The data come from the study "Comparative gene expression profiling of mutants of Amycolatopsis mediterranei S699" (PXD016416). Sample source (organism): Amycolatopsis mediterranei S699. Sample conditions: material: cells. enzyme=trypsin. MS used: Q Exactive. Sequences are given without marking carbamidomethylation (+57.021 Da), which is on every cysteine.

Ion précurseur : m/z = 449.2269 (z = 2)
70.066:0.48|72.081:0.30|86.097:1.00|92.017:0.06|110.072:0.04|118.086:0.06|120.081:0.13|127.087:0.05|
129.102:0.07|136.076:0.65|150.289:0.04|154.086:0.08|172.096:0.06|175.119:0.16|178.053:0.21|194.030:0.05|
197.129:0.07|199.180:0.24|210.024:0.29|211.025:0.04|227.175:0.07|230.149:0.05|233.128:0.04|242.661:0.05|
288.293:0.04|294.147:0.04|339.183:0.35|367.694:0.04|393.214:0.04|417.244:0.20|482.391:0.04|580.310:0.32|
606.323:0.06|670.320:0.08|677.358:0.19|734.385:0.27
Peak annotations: 86.097 is immonium L/I | 136.076 is immonium Y | 70.066 is immonium P | 339.183 is y5 2+ | 580.310 is y4 | 734.385 is y6 | 417.244 is y3 | 677.358 is y5 | 175.119 is y1 | 367.694 is y6 2+
Top hit: YGPYLER (confident)
Calculated monoisotopic mass: 896.4392 Da
Precursor mass error: +0.0 ppm
Bond coverage: 5 of 6
Observed mass: 896.439 Da